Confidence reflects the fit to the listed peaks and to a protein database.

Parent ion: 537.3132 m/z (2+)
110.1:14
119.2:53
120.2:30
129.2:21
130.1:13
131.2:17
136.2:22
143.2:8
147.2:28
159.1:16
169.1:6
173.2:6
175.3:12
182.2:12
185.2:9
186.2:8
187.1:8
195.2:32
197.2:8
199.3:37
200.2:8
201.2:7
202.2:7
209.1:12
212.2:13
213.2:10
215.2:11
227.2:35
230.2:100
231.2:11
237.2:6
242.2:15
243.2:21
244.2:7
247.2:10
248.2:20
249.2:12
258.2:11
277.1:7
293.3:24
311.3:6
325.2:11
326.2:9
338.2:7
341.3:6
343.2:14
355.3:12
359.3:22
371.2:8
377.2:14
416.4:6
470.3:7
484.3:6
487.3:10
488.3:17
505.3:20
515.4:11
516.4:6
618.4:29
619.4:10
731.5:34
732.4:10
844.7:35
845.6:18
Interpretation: TQILLQETK, very strong
Modified residues: none; Chemical formula: C47H84N12O16; Calculated mass: 1072.6128 Da; Protein: Nucleoprotein TPR isoform X1 (LOC413792, A0A7M7MP33); Protein positions: 292-300; Measured neutral mass: 1072.612 Da; Residues whose order the peaks leave open: T1-Q2
Peaks accounted for: 147.2: y1, 248.2: y2, 377.2: y3, 505.3: y4, 618.4: y5, 731.5: y6, 844.7: y7, 230.2: b2, 343.2: b3, 129.2: y1-H2O, 359.3: y3-H2O, 488.3: y4-NH3, 212.2: b2-H2O, 325.2: b3-H2O, 202.2: a2, 619.4: y5 isotope, 732.4: y6 isotope, 845.6: y7 isotope

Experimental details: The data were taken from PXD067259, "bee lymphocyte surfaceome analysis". The analysed material came from Apis mellifera. Digested with trypsin. Setup: Orbitrap Exploris 240, HCD. Fragments were measured at unit resolution, so match them within 0.5 m/z.